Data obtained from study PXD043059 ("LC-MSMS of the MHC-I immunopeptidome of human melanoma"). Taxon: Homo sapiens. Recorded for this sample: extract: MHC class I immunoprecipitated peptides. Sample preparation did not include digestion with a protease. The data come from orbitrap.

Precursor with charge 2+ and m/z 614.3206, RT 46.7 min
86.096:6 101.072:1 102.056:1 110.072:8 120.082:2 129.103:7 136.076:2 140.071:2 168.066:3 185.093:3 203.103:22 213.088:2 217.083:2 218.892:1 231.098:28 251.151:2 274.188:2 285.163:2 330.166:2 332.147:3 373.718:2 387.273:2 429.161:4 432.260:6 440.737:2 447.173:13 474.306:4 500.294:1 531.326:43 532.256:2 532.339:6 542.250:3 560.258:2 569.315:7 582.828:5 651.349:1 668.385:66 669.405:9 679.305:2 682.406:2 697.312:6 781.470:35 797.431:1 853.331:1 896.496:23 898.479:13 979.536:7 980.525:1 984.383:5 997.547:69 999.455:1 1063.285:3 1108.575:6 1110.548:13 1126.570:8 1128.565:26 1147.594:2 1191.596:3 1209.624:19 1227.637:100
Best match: TETDLHGSLRV
Match probability: 99%
PTMs: none
Elemental formula: C51H86N16O19
Calculated monoisotopic mass: 1226.6255 Da
Share of listed intensity explained: 77%
Backbone bonds with an ion: 9 of 10
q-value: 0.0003
From protein: Ubiquitin-conjugating enzyme E2 Z (UBE2Z, Q9H832)
Position in protein: 344-354
Species: Homo sapiens
Precursor neutral mass: 1226.627 Da
Fragment annotation: 86.096 is L/I immonium, 102.056 is E immonium, 110.072 is H immonium, 203.103 is a2, 213.088 is b2-H2O, 217.083 is int. TD, 231.098 is b2, 251.151 is int. LH, 274.188 is y2, 330.166 is int. TDL, 332.147 is b3, 387.273 is y3, 429.161 is b4-H2O, 447.173 is b4, 474.306 is y4, 531.326 is y5, 542.250 is b5-H2O, 560.258 is b5, 668.385 is y6, 679.305 is b6-H2O, 697.312 is b6, 781.470 is y7, 896.496 is y8, 979.536 is y9-H2O, 980.525 is y9-NH3, 997.547 is y9, 1108.575 is y10-H2O, 1110.548 is b10, 1227.637 is p